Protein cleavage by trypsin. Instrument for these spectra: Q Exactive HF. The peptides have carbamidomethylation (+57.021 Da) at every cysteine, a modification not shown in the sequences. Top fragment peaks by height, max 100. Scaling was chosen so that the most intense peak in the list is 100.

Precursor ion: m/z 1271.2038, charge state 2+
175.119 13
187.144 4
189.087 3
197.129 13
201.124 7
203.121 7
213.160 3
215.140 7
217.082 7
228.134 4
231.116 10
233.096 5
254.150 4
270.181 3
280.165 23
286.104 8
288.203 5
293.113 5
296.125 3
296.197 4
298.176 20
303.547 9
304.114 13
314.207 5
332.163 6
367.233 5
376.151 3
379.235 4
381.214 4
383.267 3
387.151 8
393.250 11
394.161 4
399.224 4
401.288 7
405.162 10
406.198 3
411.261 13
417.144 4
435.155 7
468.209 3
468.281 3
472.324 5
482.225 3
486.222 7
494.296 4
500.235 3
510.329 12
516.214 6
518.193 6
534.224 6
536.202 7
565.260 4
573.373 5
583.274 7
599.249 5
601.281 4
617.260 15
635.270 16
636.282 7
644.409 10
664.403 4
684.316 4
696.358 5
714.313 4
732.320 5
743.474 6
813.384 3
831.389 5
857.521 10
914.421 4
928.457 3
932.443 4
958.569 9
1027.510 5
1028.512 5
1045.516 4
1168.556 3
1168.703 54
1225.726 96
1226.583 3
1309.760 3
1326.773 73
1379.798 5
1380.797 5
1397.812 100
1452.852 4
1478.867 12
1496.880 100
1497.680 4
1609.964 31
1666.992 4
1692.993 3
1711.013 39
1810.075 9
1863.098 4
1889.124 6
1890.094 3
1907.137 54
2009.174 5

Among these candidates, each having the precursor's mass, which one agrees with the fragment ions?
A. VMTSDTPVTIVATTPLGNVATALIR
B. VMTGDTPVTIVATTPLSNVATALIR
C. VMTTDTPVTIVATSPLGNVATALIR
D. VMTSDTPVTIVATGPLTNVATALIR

Answer: D

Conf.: 0.99
Fragment annotation: 1496.880 -> y15, 1397.812 -> y14, 1225.726 -> y12, 1326.773 -> y13, 1168.703 -> y11, 1907.137 -> y19, 1711.013 -> y17, 1609.964 -> y16, 280.165 -> int TPV-H2O, 298.176 -> int TPV, 635.270 -> b6, 617.260 -> b6-H2O, 411.261 -> int PVTI, 175.119 -> y1, 197.129 -> int PV, 304.114 -> int TSD, 510.329 -> int PVTIV, 1478.867 -> y15-H2O, 644.409 -> y6, 405.162 -> int TSDT, 857.521 -> y8, 231.116 -> b2, 958.569 -> y9, 1810.075 -> y18, 286.104 -> int TSD-H2O, 435.155 -> int MTSD, 201.124 -> int VT, 217.082 -> int DT, 203.121 -> a2, 215.140 -> int TI, 401.288 -> y3, 1889.124 -> y19-H2O, 534.224 -> b5, 743.474 -> y7, 516.214 -> b5-H2O, 332.163 -> b3, 831.389 -> b8, 1028.512 -> b10-H2O M+1, 314.207 -> int VTI, 1380.797 -> y14-NH3, 573.373 -> y5, 732.320 -> b7, 472.324 -> y4, 1379.798 -> y14-H2O, 1027.510 -> b10-H2O, 288.203 -> y2, 233.096 -> int MT, 296.197 -> int VTI-H2O, 914.421 -> b9-H2O, 714.313 -> b7-H2O, 932.443 -> b9, 187.144 -> int TI-CO, 1045.516 -> b10, 399.224 -> int TPVT, 213.160 -> int IV, 189.087 -> int TS, 813.384 -> b8-H2O, 1890.094 -> y19-NH3, 1692.993 -> y17-H2O